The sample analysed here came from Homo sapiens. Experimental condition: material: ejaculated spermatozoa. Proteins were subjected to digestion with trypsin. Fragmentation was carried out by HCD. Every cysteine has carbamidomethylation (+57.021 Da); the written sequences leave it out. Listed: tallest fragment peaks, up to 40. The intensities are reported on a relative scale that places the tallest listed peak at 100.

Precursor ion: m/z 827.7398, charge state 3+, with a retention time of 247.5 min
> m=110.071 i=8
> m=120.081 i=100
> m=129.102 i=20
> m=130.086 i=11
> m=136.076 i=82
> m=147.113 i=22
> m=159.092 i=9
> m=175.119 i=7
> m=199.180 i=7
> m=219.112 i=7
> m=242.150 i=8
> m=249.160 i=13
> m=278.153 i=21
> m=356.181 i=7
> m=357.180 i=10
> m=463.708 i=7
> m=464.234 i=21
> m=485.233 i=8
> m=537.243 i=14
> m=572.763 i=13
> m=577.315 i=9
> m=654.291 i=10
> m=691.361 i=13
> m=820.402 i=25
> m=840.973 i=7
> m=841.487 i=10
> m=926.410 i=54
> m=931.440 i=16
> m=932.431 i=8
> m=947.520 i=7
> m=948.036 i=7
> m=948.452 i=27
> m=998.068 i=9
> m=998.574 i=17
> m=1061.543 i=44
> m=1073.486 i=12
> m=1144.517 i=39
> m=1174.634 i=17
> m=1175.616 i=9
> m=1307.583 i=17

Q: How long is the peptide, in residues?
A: Residues: 21.

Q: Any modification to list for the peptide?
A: No.

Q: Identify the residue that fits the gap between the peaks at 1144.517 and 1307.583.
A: A difference of 163.066 is observed; it matches tyrosine (Y), residue mass 163.063.

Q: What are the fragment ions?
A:
m/z 120.081: Imm-F
m/z 136.076: Imm-Y
m/z 926.410: b9
m/z 1061.543: y8
m/z 1144.517: b11
m/z 948.452: y7
m/z 820.402: y6
m/z 147.113: y1
m/z 278.153: y2
m/z 464.234: y3
m/z 129.102: y1-H2O
m/z 1307.583: b12
m/z 1174.634: y9
m/z 931.440: y7-NH3
m/z 537.243: b10^2
m/z 572.763: b11^2
m/z 691.361: y5
m/z 1073.486: b10
m/z 130.086: y1-NH3
m/z 654.291: b12^2
m/z 357.180: int(ENL)
m/z 577.315: y4
m/z 159.092: Imm-W
m/z 110.071: Imm-H
m/z 242.150: int(IQ)
m/z 485.233: int(IQEN)
m/z 219.112: int(FA)
m/z 463.708: b9^2

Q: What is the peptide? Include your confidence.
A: AHGQFNDGVFAYIIQENLWMK
Match probability: 99%
Alternative assignments: none found

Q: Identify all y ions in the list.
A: y1, y2, y3, y4, y5, y6, y7, y8 and y9.

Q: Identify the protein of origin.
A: Calicin (CCIN, Q13939), residues 289 to 309.